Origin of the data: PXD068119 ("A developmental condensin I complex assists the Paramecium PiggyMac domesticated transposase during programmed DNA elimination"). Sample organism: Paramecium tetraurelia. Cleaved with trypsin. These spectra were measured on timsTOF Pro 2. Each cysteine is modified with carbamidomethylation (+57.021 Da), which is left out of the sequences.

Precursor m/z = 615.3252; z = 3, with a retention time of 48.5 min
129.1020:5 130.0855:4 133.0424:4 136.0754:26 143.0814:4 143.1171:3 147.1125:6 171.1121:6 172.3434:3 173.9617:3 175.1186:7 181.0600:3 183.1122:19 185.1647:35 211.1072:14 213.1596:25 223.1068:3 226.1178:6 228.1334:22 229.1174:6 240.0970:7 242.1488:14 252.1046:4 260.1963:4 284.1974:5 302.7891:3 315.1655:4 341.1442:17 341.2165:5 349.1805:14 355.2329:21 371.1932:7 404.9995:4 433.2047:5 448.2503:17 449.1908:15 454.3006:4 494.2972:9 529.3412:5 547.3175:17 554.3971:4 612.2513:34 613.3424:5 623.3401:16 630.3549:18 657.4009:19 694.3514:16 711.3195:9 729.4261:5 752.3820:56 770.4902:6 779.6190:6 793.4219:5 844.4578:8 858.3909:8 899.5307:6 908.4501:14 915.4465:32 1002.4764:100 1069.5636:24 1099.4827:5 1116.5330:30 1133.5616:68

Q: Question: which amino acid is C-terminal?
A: It is arginine (R).

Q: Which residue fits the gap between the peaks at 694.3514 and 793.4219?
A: The difference is 99.0705, which corresponds to valine (V), residue mass 99.0684.

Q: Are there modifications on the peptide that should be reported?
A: Yes, it has oxidation on M12.

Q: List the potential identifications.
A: VIAAVEQPQDVM(ox)VVSSR - very strong, 99%

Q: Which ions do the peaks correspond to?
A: 175.1186 = y1, 349.1805 = y3, 448.2503 = y4, 547.3175 = y5, 694.3514 = y6, 793.4219 = y7, 908.4501 = y8, 1133.5616 = y10, 213.1596 = b2, 284.1974 = b3, 355.2329 = b4, 454.3006 = b5, 630.3549 = y6-CH4SO, 729.4261 = y7-CH4SO, 1069.5636 = y10-CH4SO, 1116.5330 = y10-NH3, 185.1647 = a2, 242.1488 = AAV internal, 341.1442 = PQD internal, 371.1932 = AAVE internal

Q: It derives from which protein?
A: Small ribosomal subunit protein uS2 (GSPATT00020499001, A0DUX0), residues 57 to 73.